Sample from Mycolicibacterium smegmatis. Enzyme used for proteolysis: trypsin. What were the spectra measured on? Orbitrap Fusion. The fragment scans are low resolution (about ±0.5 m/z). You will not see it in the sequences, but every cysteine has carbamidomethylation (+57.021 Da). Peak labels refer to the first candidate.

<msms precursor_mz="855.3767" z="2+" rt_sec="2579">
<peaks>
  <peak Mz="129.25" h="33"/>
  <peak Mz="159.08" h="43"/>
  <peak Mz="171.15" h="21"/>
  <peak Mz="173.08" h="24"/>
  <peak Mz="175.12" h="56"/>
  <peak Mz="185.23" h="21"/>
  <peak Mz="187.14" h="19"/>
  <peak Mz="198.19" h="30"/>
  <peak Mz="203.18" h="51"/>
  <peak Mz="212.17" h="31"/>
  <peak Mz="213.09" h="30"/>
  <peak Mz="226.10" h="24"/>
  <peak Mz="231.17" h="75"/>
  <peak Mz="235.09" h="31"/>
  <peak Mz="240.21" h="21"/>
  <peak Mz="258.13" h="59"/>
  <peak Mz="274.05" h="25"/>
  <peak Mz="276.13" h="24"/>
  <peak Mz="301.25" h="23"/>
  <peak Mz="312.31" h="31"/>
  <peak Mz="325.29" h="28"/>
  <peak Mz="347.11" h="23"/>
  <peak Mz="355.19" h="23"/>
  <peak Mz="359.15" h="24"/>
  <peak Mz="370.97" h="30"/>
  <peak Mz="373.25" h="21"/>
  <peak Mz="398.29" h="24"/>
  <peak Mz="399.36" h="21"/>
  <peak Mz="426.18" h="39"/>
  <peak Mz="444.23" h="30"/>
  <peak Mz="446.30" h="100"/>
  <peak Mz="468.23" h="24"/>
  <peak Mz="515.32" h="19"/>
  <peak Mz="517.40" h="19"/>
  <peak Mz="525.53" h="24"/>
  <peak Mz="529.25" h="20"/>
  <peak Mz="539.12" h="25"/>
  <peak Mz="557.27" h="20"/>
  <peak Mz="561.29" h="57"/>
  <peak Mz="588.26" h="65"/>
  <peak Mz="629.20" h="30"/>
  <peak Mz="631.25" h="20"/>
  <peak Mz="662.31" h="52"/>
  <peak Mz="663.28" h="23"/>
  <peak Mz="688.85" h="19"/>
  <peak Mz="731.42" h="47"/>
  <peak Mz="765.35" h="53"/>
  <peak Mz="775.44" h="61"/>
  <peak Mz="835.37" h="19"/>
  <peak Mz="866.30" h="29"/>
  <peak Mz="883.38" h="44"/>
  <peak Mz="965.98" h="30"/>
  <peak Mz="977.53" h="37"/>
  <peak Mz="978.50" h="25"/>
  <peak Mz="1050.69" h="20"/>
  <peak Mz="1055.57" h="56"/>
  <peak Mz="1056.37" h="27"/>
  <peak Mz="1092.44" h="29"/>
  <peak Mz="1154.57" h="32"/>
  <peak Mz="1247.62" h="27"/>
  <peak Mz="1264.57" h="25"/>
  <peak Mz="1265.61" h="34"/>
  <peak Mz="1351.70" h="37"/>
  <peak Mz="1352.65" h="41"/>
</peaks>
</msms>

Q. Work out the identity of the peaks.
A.
y1	175.12
y2	276.13
y4	446.30
y5	561.29
y6	662.31
y7	775.44
y9	977.53
y10	1092.44
y12	1264.57
y13	1351.70
b2	231.17
b3	359.15
y2-H2O	258.13
a2	203.18
y12-NH3 or b12-NH3	1247.62
y6 13C	663.28
y9 13C	978.50

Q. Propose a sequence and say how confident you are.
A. TEQSGDDSDLTDGLTR
How sure: 99%

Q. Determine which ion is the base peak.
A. The ion observed at m/z 446.30 is y4. It represents the last 4 residues (GLTR), charge 1+.